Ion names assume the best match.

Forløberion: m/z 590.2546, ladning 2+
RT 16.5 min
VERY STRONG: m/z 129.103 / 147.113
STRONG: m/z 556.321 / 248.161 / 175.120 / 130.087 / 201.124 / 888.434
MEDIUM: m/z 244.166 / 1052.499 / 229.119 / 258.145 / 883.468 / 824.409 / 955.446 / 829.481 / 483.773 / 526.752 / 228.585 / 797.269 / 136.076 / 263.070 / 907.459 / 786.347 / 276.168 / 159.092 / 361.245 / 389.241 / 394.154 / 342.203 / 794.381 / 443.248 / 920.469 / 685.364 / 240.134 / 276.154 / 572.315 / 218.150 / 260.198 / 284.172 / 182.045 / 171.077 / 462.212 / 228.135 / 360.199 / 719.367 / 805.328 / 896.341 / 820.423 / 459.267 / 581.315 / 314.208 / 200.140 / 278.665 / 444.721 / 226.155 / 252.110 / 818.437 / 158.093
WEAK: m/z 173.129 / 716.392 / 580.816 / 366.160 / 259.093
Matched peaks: 147.113: y1 +K, 284.172: y2 +H, 786.347: y6, 462.212: y7^2 +H, 394.154: b3 +C[Pyro-carbamidomethyl]LH, 797.269: b6 +ENC[Carbamidomethyl], 896.341: b7 +V, 129.103: y1-H2O, 130.087: y1-NH3, 366.160: a3
Peptide matches: {"C[Pyro-carbamidomethyl]LHENC[Carbamidomethyl]VHK": "favoured"}
Neutral mass: 1178.495 Da

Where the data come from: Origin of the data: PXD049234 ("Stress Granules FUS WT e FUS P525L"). Derived from Homo sapiens. Experimental condition: material: stress granule immunoprecipitate; genotype: FUS P525L; treatment: anti-GFP pull-down (GFP-G3BP1); stress: sodium arsenite 0.5 mM. Digestion of the proteins employed trypsin. MS instrument: Orbitrap Exploris 480 | fragmentation: HCD.